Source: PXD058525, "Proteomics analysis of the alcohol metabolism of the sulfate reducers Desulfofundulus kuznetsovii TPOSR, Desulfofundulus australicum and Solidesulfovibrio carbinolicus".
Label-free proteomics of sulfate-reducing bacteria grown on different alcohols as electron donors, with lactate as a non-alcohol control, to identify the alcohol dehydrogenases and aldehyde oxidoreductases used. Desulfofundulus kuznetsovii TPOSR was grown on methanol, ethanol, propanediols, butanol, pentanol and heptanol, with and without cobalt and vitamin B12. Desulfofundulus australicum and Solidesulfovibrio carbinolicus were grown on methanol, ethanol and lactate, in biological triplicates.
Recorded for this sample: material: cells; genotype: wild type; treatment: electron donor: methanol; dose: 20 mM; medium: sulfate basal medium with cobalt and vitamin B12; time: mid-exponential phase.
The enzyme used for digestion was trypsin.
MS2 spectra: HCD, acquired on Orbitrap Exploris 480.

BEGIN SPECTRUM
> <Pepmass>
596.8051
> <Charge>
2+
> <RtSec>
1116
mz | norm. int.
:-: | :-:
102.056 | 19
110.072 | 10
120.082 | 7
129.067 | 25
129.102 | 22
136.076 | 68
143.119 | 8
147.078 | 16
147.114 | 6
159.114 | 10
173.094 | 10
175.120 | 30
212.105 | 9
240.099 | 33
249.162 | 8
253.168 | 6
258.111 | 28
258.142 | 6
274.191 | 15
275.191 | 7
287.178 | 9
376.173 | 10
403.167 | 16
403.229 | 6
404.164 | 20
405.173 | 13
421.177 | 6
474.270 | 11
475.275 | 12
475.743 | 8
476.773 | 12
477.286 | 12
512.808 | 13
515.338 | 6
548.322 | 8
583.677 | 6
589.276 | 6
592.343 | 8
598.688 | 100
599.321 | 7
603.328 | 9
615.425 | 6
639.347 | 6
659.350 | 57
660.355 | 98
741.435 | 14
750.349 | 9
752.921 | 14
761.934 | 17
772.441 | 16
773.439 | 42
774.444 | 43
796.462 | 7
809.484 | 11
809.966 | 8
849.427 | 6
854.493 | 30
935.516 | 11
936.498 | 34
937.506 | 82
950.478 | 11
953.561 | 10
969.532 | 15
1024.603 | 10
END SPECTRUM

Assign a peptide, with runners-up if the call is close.
1. EQYLGQAEVR (99%)

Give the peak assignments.
136.076 imm(Y), 659.350 y6, 240.099 b2-H2O, 175.120 y1, 258.111 b2, 102.056 a1, 403.167 b3-H2O, 772.441 y7, 274.191 y2, 935.516 y8, 474.270 y4, 403.229 y3, 421.177 b3

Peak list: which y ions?
y1, y2, y3, y4, y6, y7 and y8.